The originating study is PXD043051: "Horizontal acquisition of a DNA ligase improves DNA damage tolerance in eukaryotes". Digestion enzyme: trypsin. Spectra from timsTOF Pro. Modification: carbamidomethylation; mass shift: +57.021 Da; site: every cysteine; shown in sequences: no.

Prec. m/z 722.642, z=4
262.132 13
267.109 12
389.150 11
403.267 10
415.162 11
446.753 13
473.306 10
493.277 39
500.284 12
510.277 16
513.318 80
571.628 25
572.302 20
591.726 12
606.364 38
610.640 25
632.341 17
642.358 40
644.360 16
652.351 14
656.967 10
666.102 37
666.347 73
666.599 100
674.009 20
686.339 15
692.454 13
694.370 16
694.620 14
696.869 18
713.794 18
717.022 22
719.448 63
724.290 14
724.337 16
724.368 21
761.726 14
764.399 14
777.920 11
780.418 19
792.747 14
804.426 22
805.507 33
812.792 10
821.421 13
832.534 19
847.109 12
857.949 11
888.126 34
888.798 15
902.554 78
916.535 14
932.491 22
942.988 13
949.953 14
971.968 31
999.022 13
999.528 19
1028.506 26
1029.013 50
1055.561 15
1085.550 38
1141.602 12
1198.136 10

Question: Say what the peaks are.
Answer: 446.75 [y7++] | 473.31 [b8++] | 493.28 [b4] | 513.32 [y4] | 571.63 [y14+++] | 606.36 [b5] | 642.36 [y5] | 666.10 [y22++++] | 666.35 [y22++++ 13C] | 666.60 [y22++++ 13C2] | 694.37 [y23++++] | 694.62 [y23++++ 13C] | 719.45 [b6] | 821.42 [y13++] | 832.53 [b7] | 971.97 [y16++] | 1028.51 [y17++] | 1029.01 [y17++ 13C] | 1055.56 [y8] | 1141.60 [y19++] | 1198.14 [y20++]

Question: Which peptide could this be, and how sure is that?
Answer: LIHEIILLDDASVDREYLHEPLQR (99%)